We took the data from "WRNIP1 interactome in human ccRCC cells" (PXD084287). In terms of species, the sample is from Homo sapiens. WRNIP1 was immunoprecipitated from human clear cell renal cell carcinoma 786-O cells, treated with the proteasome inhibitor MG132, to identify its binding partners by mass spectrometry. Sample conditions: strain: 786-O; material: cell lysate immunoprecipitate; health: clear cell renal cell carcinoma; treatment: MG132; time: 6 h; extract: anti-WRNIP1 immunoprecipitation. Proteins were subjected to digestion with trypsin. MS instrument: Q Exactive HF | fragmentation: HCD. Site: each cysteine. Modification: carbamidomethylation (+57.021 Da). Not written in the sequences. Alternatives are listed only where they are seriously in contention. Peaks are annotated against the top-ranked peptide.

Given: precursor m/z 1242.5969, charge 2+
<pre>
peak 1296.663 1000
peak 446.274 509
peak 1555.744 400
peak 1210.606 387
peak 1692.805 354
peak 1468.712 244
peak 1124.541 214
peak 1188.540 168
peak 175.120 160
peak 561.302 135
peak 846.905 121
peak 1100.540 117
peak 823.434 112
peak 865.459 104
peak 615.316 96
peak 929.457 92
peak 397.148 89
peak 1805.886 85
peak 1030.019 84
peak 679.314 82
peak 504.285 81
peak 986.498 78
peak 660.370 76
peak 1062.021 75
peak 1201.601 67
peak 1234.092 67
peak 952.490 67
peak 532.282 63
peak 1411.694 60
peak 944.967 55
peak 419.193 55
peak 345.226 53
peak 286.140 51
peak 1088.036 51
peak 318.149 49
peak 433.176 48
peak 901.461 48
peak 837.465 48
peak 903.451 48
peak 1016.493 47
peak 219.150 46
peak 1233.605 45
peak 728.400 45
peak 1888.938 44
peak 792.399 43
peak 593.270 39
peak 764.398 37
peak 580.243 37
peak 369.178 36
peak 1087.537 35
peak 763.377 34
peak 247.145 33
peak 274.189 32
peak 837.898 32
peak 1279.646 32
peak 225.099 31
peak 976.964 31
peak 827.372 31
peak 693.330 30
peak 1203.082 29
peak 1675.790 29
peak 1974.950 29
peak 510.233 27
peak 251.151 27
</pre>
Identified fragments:
1296.663 → y11
446.274 → y4
1555.744 → y14
1210.606 → precursor-CH4SO^2
1692.805 → y15
1468.712 → y13
1124.541 → b11-CH4SO
1188.540 → b11
175.120 → y1
561.302 → y5
846.905 → y15^2
1100.540 → y9
823.434 → y7
865.459 → b8-CH4SO
615.316 → b6-CH4SO
929.457 → b8
397.148 → internal-HSGD
1805.886 → y16
1030.019 → y19-CH4SO^2
679.314 → b6
504.285 → a5
986.498 → y8
660.370 → y6
1062.021 → y19^2
1234.092 → precursor-NH3^2
952.490 → b9-CH4SO
532.282 → b5
1411.694 → y12
944.967 → y17-CH4SO^2
419.193 → b4
345.226 → y3
286.140 → internal-DGL
318.149 → internal-GLM[+15.9949]
433.176 → internal-DGLM[+15.9949]
901.461 → a8
903.451 → y16^2
1016.493 → b9
219.150 → a2
1233.605 → precursor-H2O^2
728.400 → b7-CH4SO
1888.938 → y17-CH4SO
792.399 → b7
369.178 → internal-GDPV
247.145 → b2
274.189 → y2
837.898 → y15-H2O^2
1279.646 → y11-NH3
225.099 → internal-HS
976.964 → y17^2
1675.790 → y15-NH3
251.151 → internal-IH
Matches:
1. FVDGLM[+15.9949]IHSGDPVNYYVDTAVR (confidence 0.99)
Chemical formula: C111H166N28O35S | Backbone bonds with an ion: 19 of 21 | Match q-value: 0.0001 | Source protein: Small ribosomal subunit protein uS3 (RPS3, P23396) | Protein's organism: Homo sapiens | Neutral mass: 2483.179 Da